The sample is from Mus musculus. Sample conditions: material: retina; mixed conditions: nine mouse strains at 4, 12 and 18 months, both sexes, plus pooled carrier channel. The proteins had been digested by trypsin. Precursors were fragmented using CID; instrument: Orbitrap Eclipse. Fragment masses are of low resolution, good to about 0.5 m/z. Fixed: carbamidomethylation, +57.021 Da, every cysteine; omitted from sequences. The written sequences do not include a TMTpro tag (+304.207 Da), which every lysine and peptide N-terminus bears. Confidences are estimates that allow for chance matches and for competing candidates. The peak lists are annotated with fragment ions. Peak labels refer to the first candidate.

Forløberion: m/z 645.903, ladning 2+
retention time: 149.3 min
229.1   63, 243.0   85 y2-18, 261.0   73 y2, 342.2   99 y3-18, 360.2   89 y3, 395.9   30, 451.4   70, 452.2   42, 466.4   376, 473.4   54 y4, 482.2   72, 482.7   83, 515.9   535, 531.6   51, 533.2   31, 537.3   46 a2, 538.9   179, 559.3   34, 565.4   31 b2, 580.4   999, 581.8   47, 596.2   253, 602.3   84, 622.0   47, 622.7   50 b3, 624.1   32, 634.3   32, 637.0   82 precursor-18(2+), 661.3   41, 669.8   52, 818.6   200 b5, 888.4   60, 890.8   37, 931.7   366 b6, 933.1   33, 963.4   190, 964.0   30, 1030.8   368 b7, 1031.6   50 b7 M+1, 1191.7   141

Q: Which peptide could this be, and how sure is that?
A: FLGPVIVEI
Confidence: 0.99

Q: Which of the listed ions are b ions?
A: b2, b3, b5, b6 and b7.

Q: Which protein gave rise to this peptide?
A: Ankyrin-2 (Ank2, Q8C8R3), residues 1040 to 1048; number of other genes with the same peptide: 1.

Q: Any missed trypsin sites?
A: None present.

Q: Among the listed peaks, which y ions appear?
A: y2, y3 and y4.